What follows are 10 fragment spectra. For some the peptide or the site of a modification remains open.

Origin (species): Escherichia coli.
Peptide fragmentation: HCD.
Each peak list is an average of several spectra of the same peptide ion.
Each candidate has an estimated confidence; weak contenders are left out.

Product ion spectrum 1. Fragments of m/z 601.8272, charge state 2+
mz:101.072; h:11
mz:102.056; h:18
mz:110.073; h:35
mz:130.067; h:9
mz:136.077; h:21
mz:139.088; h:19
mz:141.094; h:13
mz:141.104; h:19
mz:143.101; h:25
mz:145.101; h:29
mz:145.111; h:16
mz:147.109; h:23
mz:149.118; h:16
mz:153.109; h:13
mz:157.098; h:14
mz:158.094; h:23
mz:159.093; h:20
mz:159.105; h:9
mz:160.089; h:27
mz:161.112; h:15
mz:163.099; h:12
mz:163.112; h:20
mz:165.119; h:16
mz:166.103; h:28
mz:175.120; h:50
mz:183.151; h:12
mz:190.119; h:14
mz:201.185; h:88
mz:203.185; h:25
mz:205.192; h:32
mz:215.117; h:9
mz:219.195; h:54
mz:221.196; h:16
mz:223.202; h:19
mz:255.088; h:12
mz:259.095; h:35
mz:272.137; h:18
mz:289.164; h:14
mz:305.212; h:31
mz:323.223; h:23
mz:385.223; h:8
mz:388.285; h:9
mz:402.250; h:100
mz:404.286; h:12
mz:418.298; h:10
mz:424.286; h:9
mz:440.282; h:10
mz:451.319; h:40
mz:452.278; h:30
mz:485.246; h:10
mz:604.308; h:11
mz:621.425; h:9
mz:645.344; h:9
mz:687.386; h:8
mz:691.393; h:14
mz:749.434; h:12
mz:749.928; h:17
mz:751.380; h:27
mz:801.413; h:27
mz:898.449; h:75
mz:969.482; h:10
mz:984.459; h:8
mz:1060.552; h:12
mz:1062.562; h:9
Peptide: [iTRAQ8plex]-FFSDIGGR
Confidence: 99%
Could also be: -
Protein match: Uncharacterized protein YbiB (ybiB, P30177)
Residues: 214-221
Fragment ions: y4 at 402.25, y1 at 175.12, tag ion at 305.21, b1 at 452.28, b4 at 801.41, y7 at 751.38, y1-NH3 at 158.09, y3-NH3 at 272.14, y3 at 289.16, y6 at 604.31, a1 at 424.29, y2-NH3 at 215.12, y4-NH3 at 385.22

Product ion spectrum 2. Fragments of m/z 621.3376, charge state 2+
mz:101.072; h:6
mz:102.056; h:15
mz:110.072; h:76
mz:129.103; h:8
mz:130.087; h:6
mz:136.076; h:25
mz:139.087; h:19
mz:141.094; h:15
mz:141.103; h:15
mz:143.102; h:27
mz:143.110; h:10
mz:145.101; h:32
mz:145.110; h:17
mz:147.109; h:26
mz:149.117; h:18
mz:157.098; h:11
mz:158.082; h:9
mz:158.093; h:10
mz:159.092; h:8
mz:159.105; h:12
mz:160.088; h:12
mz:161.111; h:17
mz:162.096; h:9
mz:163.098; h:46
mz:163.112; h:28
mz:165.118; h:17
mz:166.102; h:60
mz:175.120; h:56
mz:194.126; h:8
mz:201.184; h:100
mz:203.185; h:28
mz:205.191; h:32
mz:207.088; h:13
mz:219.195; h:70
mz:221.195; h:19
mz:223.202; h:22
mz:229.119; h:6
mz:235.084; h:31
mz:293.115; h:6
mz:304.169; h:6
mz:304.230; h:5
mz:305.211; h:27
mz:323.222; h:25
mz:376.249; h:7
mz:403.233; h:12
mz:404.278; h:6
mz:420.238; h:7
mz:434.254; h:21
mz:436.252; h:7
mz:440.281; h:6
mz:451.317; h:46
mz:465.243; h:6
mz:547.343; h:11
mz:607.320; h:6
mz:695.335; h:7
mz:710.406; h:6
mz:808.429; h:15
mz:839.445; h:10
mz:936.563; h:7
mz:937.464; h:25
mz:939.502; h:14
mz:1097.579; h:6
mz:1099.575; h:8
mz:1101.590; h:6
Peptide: [iTRAQ8plex]-ELYEVER
Confidence: 90%
Could also be: -
Protein match: Uncharacterized lipoprotein YedD (yedD, P31063)
Residues: 95-101
Fragment ions: y1 at 175.12, tag ion at 305.21, imm(Y) at 136.08, b1 at 434.25, imm(E) at 102.06, y6 at 808.43, y3 at 403.23, b2 at 547.34, b4 at 839.45, y1-NH3 at 158.09, y5 at 695.34, b3 at 710.41, y2 at 304.17

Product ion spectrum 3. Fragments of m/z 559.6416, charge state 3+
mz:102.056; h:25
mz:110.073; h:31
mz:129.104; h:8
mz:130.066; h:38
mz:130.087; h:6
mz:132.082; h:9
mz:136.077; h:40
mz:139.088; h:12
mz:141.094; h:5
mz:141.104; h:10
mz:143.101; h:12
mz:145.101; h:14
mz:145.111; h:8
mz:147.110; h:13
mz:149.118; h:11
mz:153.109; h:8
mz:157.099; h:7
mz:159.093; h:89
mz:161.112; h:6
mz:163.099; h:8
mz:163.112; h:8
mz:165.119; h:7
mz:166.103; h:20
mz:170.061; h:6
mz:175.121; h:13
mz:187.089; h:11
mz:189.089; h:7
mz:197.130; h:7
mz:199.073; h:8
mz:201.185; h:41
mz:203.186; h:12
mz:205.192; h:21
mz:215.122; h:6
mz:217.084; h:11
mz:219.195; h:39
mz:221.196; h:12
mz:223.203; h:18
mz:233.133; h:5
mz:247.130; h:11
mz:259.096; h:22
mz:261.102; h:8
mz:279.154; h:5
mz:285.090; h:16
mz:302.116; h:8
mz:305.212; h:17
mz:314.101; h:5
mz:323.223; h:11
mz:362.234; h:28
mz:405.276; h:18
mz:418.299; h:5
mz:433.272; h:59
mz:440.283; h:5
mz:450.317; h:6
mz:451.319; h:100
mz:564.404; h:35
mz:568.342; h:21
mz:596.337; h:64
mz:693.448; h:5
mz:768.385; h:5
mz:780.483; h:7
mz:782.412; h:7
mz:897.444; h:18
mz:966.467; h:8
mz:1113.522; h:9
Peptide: [iTRAQ8plex]-GAYWDSEIK[iTRAQ8plex]
Confidence: 99%
Could also be: -
Protein match: Bifunctional protein PutA (putA, P09546)
Residues: 435-443
Fragment ions: y1 at 451.32, imm(W) at 159.09, b3 at 596.34, b2 at 433.27, imm(Y) at 136.08, y2 at 564.40, b1 at 362.23, imm(E) at 102.06, a3 at 568.34, a2 at 405.28, b5 at 897.44, tag ion at 305.21, int. SE at 217.08, b7 at 1113.52, b6-H2O at 966.47, int. SE-H2O at 199.07, int. WD at 302.12, y4 at 780.48, int. SE-CO at 189.09, b4 at 782.41, y3 at 693.45

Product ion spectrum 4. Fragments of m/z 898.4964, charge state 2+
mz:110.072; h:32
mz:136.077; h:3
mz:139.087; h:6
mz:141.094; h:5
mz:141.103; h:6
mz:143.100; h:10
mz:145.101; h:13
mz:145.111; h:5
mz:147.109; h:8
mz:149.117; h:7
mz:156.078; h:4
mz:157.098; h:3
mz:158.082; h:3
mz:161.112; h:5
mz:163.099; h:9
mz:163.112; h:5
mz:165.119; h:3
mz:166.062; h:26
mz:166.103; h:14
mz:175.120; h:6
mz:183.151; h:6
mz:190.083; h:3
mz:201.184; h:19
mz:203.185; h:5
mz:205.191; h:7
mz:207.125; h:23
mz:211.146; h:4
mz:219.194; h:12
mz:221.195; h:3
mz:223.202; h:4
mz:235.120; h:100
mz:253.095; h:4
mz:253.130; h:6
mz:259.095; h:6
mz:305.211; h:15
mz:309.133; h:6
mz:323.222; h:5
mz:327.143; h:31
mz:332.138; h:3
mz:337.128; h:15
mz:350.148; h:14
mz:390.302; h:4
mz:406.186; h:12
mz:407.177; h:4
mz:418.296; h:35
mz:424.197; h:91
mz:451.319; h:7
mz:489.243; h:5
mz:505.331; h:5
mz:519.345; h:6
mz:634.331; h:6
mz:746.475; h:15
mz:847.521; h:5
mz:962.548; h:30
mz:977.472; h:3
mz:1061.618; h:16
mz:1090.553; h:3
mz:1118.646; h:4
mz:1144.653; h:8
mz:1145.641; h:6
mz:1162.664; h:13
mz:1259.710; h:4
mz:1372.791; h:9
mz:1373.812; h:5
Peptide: [iTRAQ8plex]-ITNITDVTPIPHNG
Confidence: 99%
Could also be: -
Protein match: Small ribosomal subunit protein uS11 (rpsK, P0A7R9)
Residues: 107-120
Fragment ions: int. PH at 235.12, y4 at 424.20, b1 at 418.30, imm(H) at 110.07, y3 at 327.14, b6 at 962.55, int. PH-CO at 207.13, b7 at 1061.62, b4 at 746.48, tag ion at 305.21, b8 at 1162.66, y4-H2O at 406.19, b10 at 1372.79, b8-H2O at 1144.65, b2 at 519.35, b8-NH3 at 1145.64, y3-H2O at 309.13, int. PI-CO at 183.15, y6 at 634.33, b5 at 847.52, b10 13C at 1373.81, a1 at 390.30, b9 at 1259.71, int. PI at 211.15, y2 at 190.08

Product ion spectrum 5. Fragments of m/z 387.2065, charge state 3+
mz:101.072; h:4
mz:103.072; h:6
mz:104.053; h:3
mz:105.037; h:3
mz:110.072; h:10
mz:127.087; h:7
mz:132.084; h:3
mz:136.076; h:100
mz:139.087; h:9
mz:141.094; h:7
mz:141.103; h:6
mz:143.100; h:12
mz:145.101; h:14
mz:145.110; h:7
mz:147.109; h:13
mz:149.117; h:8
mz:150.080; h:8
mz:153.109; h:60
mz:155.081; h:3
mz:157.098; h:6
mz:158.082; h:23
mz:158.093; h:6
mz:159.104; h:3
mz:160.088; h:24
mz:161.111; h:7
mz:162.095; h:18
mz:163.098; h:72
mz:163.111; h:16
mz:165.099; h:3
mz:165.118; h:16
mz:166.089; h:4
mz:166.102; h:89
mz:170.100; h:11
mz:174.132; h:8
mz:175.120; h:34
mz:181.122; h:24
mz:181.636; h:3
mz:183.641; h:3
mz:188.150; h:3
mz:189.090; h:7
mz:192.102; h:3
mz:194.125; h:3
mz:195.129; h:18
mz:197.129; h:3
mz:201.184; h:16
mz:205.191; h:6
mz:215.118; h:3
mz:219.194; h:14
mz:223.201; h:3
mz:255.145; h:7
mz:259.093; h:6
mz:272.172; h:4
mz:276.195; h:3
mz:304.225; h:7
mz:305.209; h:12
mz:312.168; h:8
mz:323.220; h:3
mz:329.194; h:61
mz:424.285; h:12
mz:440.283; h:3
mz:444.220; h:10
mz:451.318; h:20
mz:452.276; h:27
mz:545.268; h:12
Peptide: [iTRAQ8plex]-FYTDGPR
Confidence: 99%
Could also be: -
Protein match: Trehalose-6-phosphate hydrolase (treC, P28904)
Residues: 222-228
Fragment ions: imm(Y) at 136.08, y3 at 329.19, y1 at 175.12, b1 at 452.28, y5 at 545.27, a1 at 424.29, tag ion at 305.21, y4 at 444.22, y3-NH3 at 312.17, y2-NH3 at 255.15, y1-NH3 at 158.09, y2 at 272.17, y3^2 at 165.10

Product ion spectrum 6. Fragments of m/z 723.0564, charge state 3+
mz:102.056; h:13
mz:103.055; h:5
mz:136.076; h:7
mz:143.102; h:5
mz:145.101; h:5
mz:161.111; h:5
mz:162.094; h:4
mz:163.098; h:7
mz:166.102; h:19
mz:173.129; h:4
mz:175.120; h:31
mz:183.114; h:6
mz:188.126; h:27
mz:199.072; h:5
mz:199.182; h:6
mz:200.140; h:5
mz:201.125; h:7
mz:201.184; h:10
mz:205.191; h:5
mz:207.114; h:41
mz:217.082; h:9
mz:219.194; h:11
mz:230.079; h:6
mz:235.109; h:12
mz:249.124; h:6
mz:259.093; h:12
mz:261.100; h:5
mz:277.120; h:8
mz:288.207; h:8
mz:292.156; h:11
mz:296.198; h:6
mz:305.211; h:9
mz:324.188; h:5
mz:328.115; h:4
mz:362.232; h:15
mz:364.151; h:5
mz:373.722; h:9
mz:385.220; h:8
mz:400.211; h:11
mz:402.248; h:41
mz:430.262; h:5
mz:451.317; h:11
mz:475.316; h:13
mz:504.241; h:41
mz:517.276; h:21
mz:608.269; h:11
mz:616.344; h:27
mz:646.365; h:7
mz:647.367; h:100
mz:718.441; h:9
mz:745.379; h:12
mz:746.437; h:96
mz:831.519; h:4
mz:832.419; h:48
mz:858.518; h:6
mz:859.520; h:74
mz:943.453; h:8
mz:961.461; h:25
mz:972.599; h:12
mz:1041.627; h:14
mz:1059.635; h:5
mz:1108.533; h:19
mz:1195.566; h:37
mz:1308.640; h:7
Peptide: [iTRAQ8plex]-GLGDVLISFESEVN[Deamidated]NIR
Confidence: 99%
Could also be: -
Protein match: Thiosulfate-binding protein (cysP, P16700)
Residues: 209-225
Fragment ions: b4 at 647.37, b5 at 746.44, b6 at 859.52, y7 at 832.42, y3 at 402.25, int. SF-CO at 207.11, y10 at 1195.57, y1 at 175.12, y5 at 616.34, y8 at 961.46, y4 at 517.28, y9 at 1108.53, b1 at 362.23, b8-H2O at 1041.63, b2 at 475.32, imm(E) at 102.06, y6 at 745.38, int. SF at 235.11, b7 at 972.60, tag ion at 305.21, a5 at 718.44, int. ES at 217.08, y3-NH3 at 385.22, y8-H2O at 943.45, y2 at 288.21, int. FE at 277.12, int. IS at 201.13, y11 at 1308.64, int. IS-H2O at 183.11, int. FE-CO at 249.12, int. N[Deamidated]N at 230.08, int. ES-H2O at 199.07, b8 at 1059.64, int. SFE at 364.15, a6 at 831.52, int. IS-CO at 173.13

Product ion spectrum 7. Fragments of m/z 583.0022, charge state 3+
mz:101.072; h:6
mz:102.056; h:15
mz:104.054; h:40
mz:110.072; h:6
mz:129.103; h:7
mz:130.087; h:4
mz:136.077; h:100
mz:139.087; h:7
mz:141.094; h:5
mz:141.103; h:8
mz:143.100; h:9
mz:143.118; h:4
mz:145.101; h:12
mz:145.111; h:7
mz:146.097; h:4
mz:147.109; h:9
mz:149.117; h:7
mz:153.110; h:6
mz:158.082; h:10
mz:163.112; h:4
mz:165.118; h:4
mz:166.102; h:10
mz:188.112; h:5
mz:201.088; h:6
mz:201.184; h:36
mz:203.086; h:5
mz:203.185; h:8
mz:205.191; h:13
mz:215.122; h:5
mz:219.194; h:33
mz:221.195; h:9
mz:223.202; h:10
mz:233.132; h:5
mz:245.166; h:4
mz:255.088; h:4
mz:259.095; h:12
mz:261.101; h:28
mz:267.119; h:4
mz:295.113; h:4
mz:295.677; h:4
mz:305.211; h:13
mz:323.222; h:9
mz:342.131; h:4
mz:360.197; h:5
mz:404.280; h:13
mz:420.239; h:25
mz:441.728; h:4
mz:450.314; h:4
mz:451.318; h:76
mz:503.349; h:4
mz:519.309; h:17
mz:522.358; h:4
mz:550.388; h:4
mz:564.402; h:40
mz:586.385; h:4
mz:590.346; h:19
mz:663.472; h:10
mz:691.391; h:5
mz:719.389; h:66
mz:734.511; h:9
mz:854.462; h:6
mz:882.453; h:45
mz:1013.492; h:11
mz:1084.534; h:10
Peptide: [iTRAQ8plex]-DVAEYMAVLK[iTRAQ8plex]
Confidence: 99%
Could also be: -
Protein match: Uncharacterized metal-dependent hydrolase YcfH (ycfH, P0AFQ7)
Residues: 226-235
Fragment ions: imm(Y) at 136.08, y1 at 451.32, b4 at 719.39, b5 at 882.45, imm(M) at 104.05, y2 at 564.40, b1 at 420.24, b3 at 590.35, b2 at 519.31, imm(E) at 102.06, tag ion at 305.21, b6 at 1013.49, y3 at 663.47, b7 at 1084.53, y4 at 734.51, int. AE at 201.09, a5 at 854.46, a4 at 691.39, int. MA at 203.09, int. YM-CO at 267.12, int. YM at 295.11

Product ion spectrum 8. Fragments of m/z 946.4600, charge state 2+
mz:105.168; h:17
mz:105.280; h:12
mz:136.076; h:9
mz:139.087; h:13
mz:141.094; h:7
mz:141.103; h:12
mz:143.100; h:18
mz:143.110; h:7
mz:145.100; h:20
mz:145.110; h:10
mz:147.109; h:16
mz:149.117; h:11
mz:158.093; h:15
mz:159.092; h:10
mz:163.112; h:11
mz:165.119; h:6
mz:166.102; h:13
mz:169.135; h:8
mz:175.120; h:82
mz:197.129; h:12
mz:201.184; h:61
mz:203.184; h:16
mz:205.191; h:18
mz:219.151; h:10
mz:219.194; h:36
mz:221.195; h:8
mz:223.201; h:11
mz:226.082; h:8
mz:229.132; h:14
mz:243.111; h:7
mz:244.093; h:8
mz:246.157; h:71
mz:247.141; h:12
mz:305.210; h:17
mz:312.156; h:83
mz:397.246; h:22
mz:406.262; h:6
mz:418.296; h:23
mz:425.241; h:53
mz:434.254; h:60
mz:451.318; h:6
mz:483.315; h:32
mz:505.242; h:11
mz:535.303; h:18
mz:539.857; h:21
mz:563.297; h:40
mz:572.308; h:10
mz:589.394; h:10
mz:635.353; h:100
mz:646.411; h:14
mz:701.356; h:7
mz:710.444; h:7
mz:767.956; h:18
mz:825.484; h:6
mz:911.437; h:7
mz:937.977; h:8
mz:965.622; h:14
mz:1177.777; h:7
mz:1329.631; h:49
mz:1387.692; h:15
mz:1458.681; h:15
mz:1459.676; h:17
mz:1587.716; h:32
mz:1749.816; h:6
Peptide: [iTRAQ8plex]-EEPSSFASYGTWAR
Confidence: 90%
Could also be: -
Protein match: Lipoprotein NlpE (nlpE, P40710)
Residues: 80-93
Fragment ions: y1 at 175.12, y2 at 246.16, b1 at 434.25, y12 at 1329.63, b2 at 563.30, a2 at 535.30, y13 13C at 1459.68, tag ion at 305.21, y13 at 1458.68, y1-NH3 at 158.09, y2-NH3 at 229.13, imm(W) at 159.09, y5-H2O at 572.31, imm(Y) at 136.08, y8 at 911.44, a1 at 406.26

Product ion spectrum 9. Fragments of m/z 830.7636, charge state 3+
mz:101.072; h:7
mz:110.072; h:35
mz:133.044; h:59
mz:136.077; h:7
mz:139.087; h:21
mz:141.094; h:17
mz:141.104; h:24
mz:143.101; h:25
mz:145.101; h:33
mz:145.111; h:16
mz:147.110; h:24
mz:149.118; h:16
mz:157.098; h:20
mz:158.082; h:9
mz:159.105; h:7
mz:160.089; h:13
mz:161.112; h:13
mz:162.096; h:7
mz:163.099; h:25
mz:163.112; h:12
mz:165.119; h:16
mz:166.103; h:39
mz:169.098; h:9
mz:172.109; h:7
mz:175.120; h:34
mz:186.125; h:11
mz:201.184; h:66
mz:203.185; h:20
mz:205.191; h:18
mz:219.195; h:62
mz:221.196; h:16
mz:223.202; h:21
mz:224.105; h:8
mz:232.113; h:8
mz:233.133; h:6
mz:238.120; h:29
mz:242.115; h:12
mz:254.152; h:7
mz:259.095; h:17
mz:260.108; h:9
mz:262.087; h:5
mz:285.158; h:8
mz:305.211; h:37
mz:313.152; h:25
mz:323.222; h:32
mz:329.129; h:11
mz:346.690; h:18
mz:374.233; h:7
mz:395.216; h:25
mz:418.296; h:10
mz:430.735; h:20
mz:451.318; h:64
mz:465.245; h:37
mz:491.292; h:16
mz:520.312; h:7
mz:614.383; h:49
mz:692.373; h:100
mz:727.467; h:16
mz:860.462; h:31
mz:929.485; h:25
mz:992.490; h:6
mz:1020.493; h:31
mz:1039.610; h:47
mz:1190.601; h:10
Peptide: [iTRAQ8plex]-C[Carbamidomethyl]LNPAC[Carbamidomethyl]VATC[Carbamidomethyl]PSGAIYK[iTRAQ8plex]
Confidence: 99%
Could also be: -
Protein match: Respiratory nitrate reductase 1 beta chain (narH, P11349)
Residues: 187-203
Fragment ions: b3 at 692.37, y1 at 451.32, imm(C(cam)) at 133.04, y2 at 614.38, y7 at 1039.61, b1 at 465.25, tag ion at 305.21, b5 at 860.46, b6 at 1020.49, int. PSGA at 313.15, y3 at 727.47, int. PSG at 242.12, int. PAC[Carbamidomethyl] at 329.13, b8 at 1190.60, int. PSG-H2O at 224.11, imm(Y) at 136.08, y7^2 at 520.31, a6 at 992.49

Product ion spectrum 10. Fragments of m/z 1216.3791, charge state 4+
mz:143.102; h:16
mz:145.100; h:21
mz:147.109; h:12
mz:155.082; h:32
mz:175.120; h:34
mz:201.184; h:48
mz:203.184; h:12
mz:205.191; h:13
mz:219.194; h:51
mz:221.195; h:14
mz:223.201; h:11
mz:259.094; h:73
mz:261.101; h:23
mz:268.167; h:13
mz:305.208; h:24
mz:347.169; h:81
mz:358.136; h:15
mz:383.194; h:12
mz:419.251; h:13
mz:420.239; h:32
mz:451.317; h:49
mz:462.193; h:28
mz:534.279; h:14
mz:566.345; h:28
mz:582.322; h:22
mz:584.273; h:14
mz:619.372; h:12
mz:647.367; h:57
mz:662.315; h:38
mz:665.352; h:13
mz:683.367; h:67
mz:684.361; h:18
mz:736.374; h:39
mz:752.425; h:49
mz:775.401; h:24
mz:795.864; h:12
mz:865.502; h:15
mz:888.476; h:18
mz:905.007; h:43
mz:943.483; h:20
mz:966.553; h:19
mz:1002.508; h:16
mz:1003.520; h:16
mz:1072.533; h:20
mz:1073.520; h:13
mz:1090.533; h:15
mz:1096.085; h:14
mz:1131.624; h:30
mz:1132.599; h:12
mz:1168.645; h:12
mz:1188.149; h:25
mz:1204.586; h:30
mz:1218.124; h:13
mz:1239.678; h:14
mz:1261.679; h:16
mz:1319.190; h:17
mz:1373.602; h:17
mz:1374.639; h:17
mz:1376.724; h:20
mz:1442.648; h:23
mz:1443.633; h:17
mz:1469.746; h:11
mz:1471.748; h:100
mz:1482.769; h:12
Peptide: [iTRAQ8plex]-DNLPEELNFK[iTRAQ8plex]PVADAIFN[Deamidated]GGLVGENGAPGINSDIITVDGDR
Confidence: 60%
Could also be: [iTRAQ8plex]-DNLPEELNFK[iTRAQ8plex]PVADAIFNGGLVGEN[Deamidated]GAPGINSDIITVDGDR - 40%
Protein match: Periplasmic chaperone PpiD (ppiD, P0ADY1)
Residues: 422-462
Fragment ions for the first candidate: y14 at 1471.75, y3 at 347.17, int. EE at 259.09, b3 at 647.37, b10^2 at 905.01, y14^2 at 736.37, y6 at 662.32, y1 at 175.12, b1 at 420.24, int. PG at 155.08, y11 at 1204.59, b15^2 at 1131.62, y4 at 462.19, b16^2 at 1188.15, tag ion at 305.21, y7 at 775.40, y10-H2O at 1072.53, b9 at 1376.72, y8 at 888.48, b18^2 at 1319.19, y9 at 1003.52, b6 at 1002.51, b17^2 at 1261.68, int. GENG at 358.14, y10 at 1090.53, b14^2 at 1096.09, int. PGINSD at 584.27, b2 at 534.28, int. PVA at 268.17, y10-NH3 at 1073.52, a3 at 619.37, int. PVAD at 383.19